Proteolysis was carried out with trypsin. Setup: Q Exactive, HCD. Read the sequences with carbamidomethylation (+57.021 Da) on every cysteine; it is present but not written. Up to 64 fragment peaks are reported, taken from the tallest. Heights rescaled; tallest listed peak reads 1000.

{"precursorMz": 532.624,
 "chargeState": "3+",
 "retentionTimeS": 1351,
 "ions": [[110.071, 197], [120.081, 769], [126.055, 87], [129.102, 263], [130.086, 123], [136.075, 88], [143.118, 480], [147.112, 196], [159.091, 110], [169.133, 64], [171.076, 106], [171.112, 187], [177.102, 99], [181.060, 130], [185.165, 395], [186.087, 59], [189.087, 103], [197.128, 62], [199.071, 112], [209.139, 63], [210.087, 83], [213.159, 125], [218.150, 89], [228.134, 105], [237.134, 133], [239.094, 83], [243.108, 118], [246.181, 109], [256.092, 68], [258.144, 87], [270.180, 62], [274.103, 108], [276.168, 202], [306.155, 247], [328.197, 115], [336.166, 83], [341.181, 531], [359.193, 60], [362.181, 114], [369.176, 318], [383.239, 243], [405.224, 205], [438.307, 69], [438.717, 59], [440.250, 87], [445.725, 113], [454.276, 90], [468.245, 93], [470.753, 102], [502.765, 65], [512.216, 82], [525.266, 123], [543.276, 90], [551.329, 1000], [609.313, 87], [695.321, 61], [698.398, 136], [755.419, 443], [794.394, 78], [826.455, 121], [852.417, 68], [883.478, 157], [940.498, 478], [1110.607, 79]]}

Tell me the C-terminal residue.
Lysine, i.e. K.

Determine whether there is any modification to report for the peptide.
No, there is none to report.

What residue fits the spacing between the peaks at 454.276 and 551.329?
The observed gap, 97.053, agrees with the residue mass of proline (P), 97.053.

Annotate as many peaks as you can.
y5 at 551.329; imm. F at 120.081; int. GL-28 at 143.118; y10 at 940.498; y7 at 755.419; int. LV-28 at 185.165; b4-18 at 369.176; y1-18 at 129.102; int. PAH at 306.155; y3 at 383.239; int. PAHV at 405.224; y5^2 at 276.168; imm. H at 110.071; y1 at 147.112; int. GL at 171.112; y9 at 883.478; y6 at 698.398; int. HV at 237.134; int. LV at 213.159; b6-18 at 525.266; y1-17 at 130.086; y8 at 826.455; int. GGAG at 243.108; b2-18 at 199.071; y2 at 246.181; b3 at 274.103; int. GLG at 228.134; a2 at 189.087; y10^2 at 470.753; b5-18 at 468.245; b6 at 543.276; y4 at 454.276; int. SGL at 258.144; y12 at 1110.607; b3-18 at 256.092; int. HV-28 at 209.139; int. GLV at 270.180; int. GGA at 186.087

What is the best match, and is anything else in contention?
ESGLVGLGGAGFPAHVK (prob. 99%)

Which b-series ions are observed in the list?
b3 and b6.

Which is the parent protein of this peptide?
Ion-translocating oxidoreductase complex subunit C (rnfC, A3DI53, Acetivibrio thermocellus), residues 128 to 144.